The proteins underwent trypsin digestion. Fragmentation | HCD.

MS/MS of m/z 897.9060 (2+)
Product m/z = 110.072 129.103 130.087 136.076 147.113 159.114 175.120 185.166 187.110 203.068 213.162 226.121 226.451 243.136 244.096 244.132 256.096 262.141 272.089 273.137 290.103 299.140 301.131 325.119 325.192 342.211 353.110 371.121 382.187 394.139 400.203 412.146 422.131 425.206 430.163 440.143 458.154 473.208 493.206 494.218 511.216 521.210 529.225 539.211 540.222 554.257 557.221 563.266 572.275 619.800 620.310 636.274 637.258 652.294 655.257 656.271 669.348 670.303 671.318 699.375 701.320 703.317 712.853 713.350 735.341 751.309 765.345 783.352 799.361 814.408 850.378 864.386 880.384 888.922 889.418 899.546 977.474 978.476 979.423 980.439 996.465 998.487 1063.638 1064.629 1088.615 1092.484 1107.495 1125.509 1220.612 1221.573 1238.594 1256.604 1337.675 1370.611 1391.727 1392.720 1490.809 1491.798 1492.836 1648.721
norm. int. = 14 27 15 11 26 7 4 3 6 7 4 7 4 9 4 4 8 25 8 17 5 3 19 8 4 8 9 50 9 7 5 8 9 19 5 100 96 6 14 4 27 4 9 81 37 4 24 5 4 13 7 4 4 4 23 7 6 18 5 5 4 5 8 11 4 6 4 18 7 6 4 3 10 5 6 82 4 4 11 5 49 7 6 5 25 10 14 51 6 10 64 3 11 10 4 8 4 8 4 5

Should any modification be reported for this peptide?
Yes. To report: cyclisation to pyroglutamate on the N-terminus.

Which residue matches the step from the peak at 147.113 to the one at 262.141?
gap=115.028; residue=aspartate (D); residue mass=115.027

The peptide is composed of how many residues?
A total of 16 residues.

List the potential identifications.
{"(pyro)-QGSDSVLEVNKDDYDK": "99%"}

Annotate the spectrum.
440.143 (b5-H2O), 458.154 (b5), 539.211 (b6-H2O), 1238.594 (y10), 1125.509 (y9), 371.121 (b4), 996.465 (y8), 540.222 (y4), 129.103 (y1-H2O), 147.113 (y1), 262.141 (y2), 557.221 (b6), 655.257 (y5), 425.206 (y3), 783.352 (y6), 670.303 (b7), 130.087 (y1-NH3), 1107.495 (y9-H2O), 619.800 (y10++), 136.076 (immonium Y), 713.350 (y12++ isotope), 979.423 (y8-NH3), 1337.675 (y11), 880.384 (y7-NH3), 1370.611 (b13), 1221.573 (y10-NH3), 243.136 (LE internal), 529.225 (a6), 353.110 (b4-H2O), 712.853 (y12++), 256.096 (b3), 203.068 (SD internal), 159.114 (SV-CO internal), 799.361 (b8), 187.110 (SV internal), 1648.721 (b15), 563.266 (y9++), 652.294 (b7-H2O), 213.162 (VL internal), 637.258 (y5-H2O), 244.132 (y2-H2O), 554.257 (y9-H2O++), 765.345 (y6-H2O), 185.166 (VL-CO internal)